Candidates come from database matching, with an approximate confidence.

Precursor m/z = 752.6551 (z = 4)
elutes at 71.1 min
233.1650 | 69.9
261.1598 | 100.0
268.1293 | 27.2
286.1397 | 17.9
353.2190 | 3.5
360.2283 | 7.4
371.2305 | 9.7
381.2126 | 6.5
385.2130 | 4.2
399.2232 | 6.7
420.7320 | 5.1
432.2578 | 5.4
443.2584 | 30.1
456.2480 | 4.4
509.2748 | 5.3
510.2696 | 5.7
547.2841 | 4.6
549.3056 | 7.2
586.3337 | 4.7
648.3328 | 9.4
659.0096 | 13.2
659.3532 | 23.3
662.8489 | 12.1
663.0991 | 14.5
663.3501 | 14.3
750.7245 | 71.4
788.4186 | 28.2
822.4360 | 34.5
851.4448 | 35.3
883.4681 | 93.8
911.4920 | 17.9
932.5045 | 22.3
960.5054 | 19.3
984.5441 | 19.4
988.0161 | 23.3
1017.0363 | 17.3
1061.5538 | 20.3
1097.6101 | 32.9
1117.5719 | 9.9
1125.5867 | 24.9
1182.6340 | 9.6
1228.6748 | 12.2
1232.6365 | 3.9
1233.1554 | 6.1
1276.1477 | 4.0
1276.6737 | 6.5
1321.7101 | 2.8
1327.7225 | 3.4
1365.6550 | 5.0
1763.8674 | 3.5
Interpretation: LFVPSTIGAFGPTSPRNPAPDLCIQRPR - strong
Molecular formula: C135H215N39O37S
Calculated mass: 3006.5862 Da
Precursor mass error: +1.7 ppm
Share of listed intensity explained: 72%
Bonds covered: 10 of 27
Protein's organism: Mus musculus
Order taken from the database: L1-F2, G8-A9, G11-A19, P20-D21, L22-R28
Peaks accounted for: a2 = 233.1650, b2 = 261.1598, int. PST-H2O = 268.1293, int. PST = 286.1397, b3 = 360.2283, int. PSTI = 399.2232, y7(2+) = 443.2584, int. PSTIG = 456.2480, y9(2+) = 549.3056, y18(3+) = 659.0096, y25(4+) = 662.8489, y25(4+) iso1 = 663.0991, y25(4+) iso2 = 663.3501, y21(3+) = 750.7245, y22(3+) = 788.4186, y15-H2O(2+) = 851.4448, y25(3+) = 883.4681, b18-H2O(2+) = 911.4920, y18(2+) = 988.0161, y19(2+) = 1061.5538, y9 = 1097.6101, y21(2+) = 1125.5867, y23(2+) = 1232.6365, y24(2+) = 1276.1477

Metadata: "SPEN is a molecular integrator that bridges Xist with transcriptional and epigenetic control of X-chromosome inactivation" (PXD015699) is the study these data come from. Sample origin: Mus musculus. Nuclear extracts from 50 million cells, sonication and Benzonase digestion, overnight GFP-trap magnetic agarose immunoprecipitation, five washes. Sample conditions: material: nuclear extract; extract: GFP-trap immunoprecipitate. Cleavage enzyme: trypsin. Peptides were fragmented with HCD and the spectra were recorded on Q Exactive HF-X.